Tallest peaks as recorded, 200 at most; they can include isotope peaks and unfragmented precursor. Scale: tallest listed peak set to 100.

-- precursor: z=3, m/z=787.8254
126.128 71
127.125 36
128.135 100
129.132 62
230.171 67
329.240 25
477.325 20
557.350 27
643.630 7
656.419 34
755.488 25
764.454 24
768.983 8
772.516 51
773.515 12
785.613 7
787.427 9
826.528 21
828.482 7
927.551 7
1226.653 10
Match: [+229.1629]-VVEVVAPPK[+229.1629]PDPVVTK[+229.1629]
Probability correct: 90%
Modifications: a TMT 6/10/11-plex tag on the N-terminus, a TMT 6/10/11-plex tag on K9 and a TMT 6/10/11-plex tag on K16; Elemental formula: C102[13C]12H192N21[15N]3O28; Theoretical neutral mass: 2360.4652 Da; Precursor error: -4.6 ppm; Explained intensity: 91%; Bond coverage: 7 of 15; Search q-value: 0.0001; Source protein: Keratin 97 (krt97, Q6DHU3); Taxon: Danio rerio; Residues the ladder does not order: V2-E3, P7-D11, P12-V14, T15-K16
Fragment matches:
mz,ion
126.128,tag reporter
127.125,tag reporter
128.135,tag reporter
129.132,tag reporter
230.171,intact tag
329.240,b1
477.325,y2
557.350,b3
656.419,b4
755.488,b5
764.454,int(PPK[+229.1629]PD)
772.516,y5
773.515,y5 M+1
826.528,b6

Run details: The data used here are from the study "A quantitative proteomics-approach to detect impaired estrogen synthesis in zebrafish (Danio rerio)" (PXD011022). The material is from Danio rerio. The sample: material: liver; time: 21 days exposure. The peptides come from proteins digested with trypsin. Data acquired on Q Exactive.